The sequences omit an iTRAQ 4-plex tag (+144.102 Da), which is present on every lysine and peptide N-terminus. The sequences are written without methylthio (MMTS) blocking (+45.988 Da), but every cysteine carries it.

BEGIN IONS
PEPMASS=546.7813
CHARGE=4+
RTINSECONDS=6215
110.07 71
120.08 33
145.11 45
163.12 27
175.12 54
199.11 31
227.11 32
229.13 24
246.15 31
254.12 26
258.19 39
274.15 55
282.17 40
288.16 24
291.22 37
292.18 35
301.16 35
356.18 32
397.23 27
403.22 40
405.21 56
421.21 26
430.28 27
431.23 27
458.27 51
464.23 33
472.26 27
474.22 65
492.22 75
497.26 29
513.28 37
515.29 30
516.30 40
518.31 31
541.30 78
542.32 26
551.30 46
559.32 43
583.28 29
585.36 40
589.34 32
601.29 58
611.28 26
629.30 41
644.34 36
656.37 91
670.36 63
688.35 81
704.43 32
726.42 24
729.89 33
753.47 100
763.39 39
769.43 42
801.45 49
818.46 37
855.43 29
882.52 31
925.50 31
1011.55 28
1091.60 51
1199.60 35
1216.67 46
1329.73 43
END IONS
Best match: EMSHPELGMELLNRVER, 90%
Modified residues: only the fixed ones
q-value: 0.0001
Protein: Translation initiation factor IF-3 (infC, A0A2W1K290)
Organism: Acidithiobacillus ferrooxidans
Order taken from the database: M2-S3, H4-P5, G8-N13, R14-E16
Labelled peaks: 110.07 is Imm-H; 145.11 is tag ion; 175.12 is y1; 246.15 is a1; 274.15 is b1; 464.23 is a3; 474.22 is b3-H2O; 492.22 is b3; 559.32 is y4; 611.28 is b4-H2O; 656.37 is y11-H2O++; 729.89 is y12++; 769.43 is y6-NH3; 882.52 is y7-NH3; 1011.55 is y8-NH3; 1199.60 is y10-NH3; 1216.67 is y10; 1329.73 is y11

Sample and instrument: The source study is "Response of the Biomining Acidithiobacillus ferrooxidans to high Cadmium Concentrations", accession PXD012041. The sample originates from Acidithiobacillus ferrooxidans ATCC 53993. Proteins were subjected to digestion with trypsin. Spectra from TripleTOF 5600.